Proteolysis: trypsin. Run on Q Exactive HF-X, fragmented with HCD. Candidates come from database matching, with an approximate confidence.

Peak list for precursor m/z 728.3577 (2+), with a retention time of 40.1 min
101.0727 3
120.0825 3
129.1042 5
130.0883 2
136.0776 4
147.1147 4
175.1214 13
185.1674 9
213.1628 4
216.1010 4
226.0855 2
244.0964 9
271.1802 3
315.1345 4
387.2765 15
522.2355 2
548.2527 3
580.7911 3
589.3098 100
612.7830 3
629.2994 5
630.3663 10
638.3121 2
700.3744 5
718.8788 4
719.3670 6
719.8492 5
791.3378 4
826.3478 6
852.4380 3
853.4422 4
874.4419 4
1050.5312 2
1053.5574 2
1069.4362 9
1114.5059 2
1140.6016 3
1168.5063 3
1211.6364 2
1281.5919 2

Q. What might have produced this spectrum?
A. {"YDFREDQDVIR": 0.99}

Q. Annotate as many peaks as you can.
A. Q immonium at 101.0727 | F immonium at 120.0825 | Y immonium at 136.0776 | y1 at 175.1214 | int VI-CO at 185.1674 | int VI at 213.1628 | int DQ-CO at 216.1010 | int DQ at 244.0964 | y2-NH3 at 271.1802 | y3 at 387.2765 | int DFRE at 548.2527 | y9-NH3²⁺ at 580.7911 | y9²⁺ at 589.3098 | y5 at 630.3663 | y10-NH3²⁺ at 638.3121 | parent-NH3²⁺ at 719.8492 | b6 at 826.3478 | y7 at 874.4419 | b8 at 1069.4362 | b9 at 1168.5063 | b10 at 1281.5919

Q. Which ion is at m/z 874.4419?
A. The signal at m/z 874.4419 is annotated y7: the last 7 residues (EDQDVIR), charge 1+.

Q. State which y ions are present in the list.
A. y1, y3, y5, y7 and y9.